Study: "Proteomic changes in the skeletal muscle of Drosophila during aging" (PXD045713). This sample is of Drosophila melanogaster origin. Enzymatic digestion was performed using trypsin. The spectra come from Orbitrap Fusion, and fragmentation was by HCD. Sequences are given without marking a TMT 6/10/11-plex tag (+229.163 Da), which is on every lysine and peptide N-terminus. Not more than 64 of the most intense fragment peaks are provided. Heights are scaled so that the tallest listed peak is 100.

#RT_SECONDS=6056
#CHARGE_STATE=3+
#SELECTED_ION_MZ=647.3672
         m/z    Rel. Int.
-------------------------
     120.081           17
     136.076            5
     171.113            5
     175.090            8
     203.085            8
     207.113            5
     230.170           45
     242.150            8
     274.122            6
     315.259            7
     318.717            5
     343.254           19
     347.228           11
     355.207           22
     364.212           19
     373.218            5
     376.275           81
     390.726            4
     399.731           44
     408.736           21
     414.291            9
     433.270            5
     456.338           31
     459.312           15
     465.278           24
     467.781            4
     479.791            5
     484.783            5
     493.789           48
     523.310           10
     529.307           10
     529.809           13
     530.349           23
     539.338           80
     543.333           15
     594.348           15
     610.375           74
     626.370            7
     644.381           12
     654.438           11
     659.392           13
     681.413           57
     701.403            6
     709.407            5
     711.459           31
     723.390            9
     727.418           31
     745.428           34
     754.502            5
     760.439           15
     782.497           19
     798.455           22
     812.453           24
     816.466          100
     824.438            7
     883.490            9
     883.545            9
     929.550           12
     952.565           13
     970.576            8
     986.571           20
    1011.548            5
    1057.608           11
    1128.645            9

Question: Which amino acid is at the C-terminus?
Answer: Lysine, i.e. K.

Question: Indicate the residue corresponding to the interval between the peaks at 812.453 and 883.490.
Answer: Between the peaks lies a gap of 71.037, matching alanine (A), for which the residue mass is 71.037.

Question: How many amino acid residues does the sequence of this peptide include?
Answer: Residues: 15.

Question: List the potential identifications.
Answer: IAETTALGAAMAAYK
Confidence: almost certain

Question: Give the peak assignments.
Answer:
816.466  b6
376.275  y1
539.338  y2
610.375  y3
681.413  y4
230.170  tag ion
745.428  b5
727.418  b5-H2O
812.453  y5
798.455  b6-H2O
986.571  b8
343.254  b1
543.333  b3
644.381  b4
929.550  b7
1057.608  b9
883.490  y6
414.291  b2
1128.645  b10
175.090  internal AM-CO
203.085  internal AM
242.150  internal ALG
626.370  b4-H2O
315.259  a1
274.122  internal AAM
1011.548  y8
171.113  internal LG
136.076  immonium Y

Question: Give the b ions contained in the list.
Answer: b1, b2, b3, b4, b5, b6, b7, b8, b9 and b10.

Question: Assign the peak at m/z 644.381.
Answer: Ion b4 is the peak at m/z 644.381: the first 4 residues (IAET), charge 1+.

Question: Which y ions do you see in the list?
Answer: y1, y2, y3, y4, y5, y6 and y8.